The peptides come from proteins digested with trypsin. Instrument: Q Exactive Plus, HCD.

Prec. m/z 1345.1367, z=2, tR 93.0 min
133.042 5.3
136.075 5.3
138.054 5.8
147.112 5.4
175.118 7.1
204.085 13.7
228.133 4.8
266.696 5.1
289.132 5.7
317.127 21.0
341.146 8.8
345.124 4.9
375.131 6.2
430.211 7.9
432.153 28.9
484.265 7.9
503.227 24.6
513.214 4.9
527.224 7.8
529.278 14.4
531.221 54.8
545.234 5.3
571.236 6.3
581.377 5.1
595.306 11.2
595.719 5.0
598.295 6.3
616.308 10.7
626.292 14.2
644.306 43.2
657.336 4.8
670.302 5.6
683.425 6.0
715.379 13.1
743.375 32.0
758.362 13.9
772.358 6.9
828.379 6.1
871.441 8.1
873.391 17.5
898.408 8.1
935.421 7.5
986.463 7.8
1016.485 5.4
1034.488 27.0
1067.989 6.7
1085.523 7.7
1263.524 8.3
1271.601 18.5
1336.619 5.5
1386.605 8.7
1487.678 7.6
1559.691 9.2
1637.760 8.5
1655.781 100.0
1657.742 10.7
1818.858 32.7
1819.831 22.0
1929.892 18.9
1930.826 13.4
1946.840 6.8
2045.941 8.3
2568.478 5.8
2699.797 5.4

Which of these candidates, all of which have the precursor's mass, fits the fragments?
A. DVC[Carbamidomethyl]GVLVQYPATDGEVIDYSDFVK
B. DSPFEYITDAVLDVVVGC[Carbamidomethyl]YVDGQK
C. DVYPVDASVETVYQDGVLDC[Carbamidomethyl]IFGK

A, namely DVC[Carbamidomethyl]GVLVQYPATDGEVIDYSDFVK. b and y ions matched: 17 for A, 1 for B and 2 for C.

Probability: 99%
What each peak is:
* 147.112 = y1+
* 595.306 = y5+
* 758.362 = y6+
* 873.391 = y7+
* 1271.601 = y11+
* 1487.678 = y13+
* 1655.781 = y15+
* 828.379 = y15++
* 1818.858 = y16+
* 2045.941 = y18+
* 375.131 = b3+
* 432.153 = b4+
* 531.221 = b5+
* 644.306 = b6+
* 743.375 = b7+
* 871.441 = b8+
* 1034.488 = b9+
* 1637.760 = y15-H2O+
* 1929.892 = y17-NH3+
* 513.214 = b5-H2O+
* 626.292 = b6-H2O+
* 1016.485 = b9-H2O+
* 503.227 = a5+
* 616.308 = a6+
* 715.379 = a7+
* 1336.619 = precursor-NH3++
* 228.133 = internal VQ
* 317.127 = internal VC[Carbamidomethyl]G
* 430.211 = internal C[Carbamidomethyl]GVL
* 571.236 = internal PATDGE
* 133.042 = imm(C(cam))
* 136.075 = imm(Y)